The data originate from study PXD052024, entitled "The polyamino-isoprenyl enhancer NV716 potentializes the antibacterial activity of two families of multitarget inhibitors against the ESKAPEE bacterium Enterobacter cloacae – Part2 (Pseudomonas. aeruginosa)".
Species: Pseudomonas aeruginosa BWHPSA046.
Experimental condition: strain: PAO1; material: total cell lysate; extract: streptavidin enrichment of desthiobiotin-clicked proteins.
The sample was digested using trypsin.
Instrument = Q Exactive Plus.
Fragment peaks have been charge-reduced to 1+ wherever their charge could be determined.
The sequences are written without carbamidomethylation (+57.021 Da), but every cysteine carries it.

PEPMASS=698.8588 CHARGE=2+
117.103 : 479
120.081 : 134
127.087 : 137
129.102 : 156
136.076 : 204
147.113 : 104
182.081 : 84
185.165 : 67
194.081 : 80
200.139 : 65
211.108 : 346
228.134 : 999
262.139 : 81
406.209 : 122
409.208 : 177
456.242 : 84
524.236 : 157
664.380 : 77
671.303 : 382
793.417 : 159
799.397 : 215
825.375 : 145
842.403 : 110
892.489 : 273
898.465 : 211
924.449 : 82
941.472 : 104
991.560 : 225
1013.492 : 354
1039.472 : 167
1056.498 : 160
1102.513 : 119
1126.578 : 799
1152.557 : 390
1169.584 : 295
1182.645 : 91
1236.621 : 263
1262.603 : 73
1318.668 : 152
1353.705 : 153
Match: VQLDVK[Carbamyl]FDFDK 90%
Molecular formula: C64H97N15O20
Theoretical neutral mass: 1395.7034 Da
Precursor mass error: -0.3 ppm
Share of listed intensity explained: 49%
Taxon: Pseudomonas aeruginosa
Observed mass: 1395.703 Da
Peaks accounted for: 147.11 (y1+ +K), 262.14 (y2+ +D), 409.21 (y3+ +F), 524.24 (y4+ +D), 671.30 (y5+ +F), 842.40 (y6+ +K[Carbamyl]), 941.47 (y7+ +V), 1056.50 (y8+ +D), 1169.58 (y9+ +L), 228.13 (b2+ +VQ), 456.24 (b4+ +LD), 129.10 (y1-H2O+), 825.38 (y6-NH3+), 924.45 (y7-NH3+), 1039.47 (y8-NH3+), 1152.56 (y9-NH3+), 211.11 (b2-NH3+), 200.14 (a2+), 120.08 (immonium F)